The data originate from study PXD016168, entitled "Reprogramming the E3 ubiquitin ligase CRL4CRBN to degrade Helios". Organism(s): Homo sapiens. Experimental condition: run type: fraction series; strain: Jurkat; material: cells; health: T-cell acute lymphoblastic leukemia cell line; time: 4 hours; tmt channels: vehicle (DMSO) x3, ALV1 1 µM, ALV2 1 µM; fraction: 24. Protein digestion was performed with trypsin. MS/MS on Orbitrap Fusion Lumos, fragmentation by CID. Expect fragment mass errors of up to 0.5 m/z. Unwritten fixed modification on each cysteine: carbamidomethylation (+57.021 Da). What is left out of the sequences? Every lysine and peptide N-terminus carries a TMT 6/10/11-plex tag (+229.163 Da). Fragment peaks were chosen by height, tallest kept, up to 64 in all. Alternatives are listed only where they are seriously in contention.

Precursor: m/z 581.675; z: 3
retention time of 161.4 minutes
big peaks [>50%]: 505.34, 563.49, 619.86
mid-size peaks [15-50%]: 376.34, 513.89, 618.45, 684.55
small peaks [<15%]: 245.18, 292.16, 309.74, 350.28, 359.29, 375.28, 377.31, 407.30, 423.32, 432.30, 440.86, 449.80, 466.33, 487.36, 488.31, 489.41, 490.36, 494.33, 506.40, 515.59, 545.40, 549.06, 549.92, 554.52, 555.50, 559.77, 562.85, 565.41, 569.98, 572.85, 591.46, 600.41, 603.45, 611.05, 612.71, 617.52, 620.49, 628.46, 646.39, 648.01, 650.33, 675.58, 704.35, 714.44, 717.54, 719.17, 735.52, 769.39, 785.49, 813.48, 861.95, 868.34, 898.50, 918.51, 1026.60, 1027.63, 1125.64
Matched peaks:
mz,ion
309.74,y3^2+
376.34,y1
440.86,b6-18^2+
449.80,b6^2+
487.36,y2-18
505.34,y2
506.40,y2 iso1
513.89,b7^2+
563.49,b8^2+ or a3
591.46,b3
600.41,y3-18
618.45,y3
619.86,b9^2+
684.55,b10^2+
717.54,y4
735.52,b5
898.50,b6
1026.60,b7
1027.63,b7 iso1
1125.64,b8
Peptide call: FLTGSYQVLEK (0.99)
Modifications: only the fixed ones | Molecular formula: C76[13C]8H133N15[15N]2O22 | Calculated mass: 1742.0020 Da | Backbone bonds with an ion: 7 of 10 | Source protein: Arf-GAP with GTPase, ANK repeat and PH domain-containing protein 2 (AGAP2, Q99490) | Precursor neutral mass: 1742.003 Da